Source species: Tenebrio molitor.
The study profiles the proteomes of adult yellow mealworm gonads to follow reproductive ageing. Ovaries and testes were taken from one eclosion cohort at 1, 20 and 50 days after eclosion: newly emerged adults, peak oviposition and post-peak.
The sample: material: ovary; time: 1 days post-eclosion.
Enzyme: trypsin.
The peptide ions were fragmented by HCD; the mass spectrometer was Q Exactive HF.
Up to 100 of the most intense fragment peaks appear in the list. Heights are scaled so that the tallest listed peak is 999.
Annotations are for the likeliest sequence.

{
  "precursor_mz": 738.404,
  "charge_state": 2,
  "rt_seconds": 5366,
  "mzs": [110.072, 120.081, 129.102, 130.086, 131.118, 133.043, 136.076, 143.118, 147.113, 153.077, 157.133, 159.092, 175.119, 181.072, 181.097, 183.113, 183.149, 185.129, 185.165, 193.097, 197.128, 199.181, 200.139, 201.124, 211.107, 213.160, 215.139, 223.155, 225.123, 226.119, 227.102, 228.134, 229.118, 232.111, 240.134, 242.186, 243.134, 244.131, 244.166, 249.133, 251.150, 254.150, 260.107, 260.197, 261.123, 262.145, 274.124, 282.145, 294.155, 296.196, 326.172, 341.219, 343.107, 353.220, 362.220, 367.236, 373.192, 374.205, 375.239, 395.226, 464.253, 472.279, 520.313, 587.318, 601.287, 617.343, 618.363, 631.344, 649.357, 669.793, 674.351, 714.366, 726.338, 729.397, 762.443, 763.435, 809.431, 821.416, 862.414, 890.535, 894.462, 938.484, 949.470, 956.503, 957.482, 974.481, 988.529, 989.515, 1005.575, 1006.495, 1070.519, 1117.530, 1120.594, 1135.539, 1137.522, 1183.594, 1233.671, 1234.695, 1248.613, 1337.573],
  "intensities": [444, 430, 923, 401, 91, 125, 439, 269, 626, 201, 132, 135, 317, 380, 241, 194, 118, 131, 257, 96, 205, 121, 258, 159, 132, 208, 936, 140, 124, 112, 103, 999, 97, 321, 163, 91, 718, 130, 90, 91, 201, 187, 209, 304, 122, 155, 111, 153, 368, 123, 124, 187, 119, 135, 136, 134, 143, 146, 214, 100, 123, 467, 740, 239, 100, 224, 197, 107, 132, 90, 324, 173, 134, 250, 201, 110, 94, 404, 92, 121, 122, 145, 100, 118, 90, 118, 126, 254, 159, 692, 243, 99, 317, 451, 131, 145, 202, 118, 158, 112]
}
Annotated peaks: 147.113 [y1 +K]; 260.197 [y2 +L]; 520.313 [y4 +PY]; 649.357 [y5 +E]; 762.443 [y6 +L]; 890.535 [y7 +K]; 1120.594 [y9 +DD]; 1233.671 [y10 +L]; 617.343 [y10²⁺]; 243.134 [b2 +Q(+0.98)L]; 714.366 [b6]; 956.503 [b8 +LE]; 129.102 [y1-H2O]; 130.086 [y1-NH3]; 242.186 [y2-H2O]; 631.344 [y5-H2O]; 988.529 [y8-NH3]; 225.123 [b2-H2O]; 938.484 [b8-H2O]; 215.139 [a2]; 729.397 [precursor-H2O²⁺]; 374.205 [PYL internal]; 136.076 [immonium Y]
Sequence: Q(+0.98)LLDDKLEPYLK 0.99
PTMs: deamidation on Q1
Theoretical neutral mass: 1474.7919 Da
Explained intensity: 33%
Precursor neutral mass: 1474.793 Da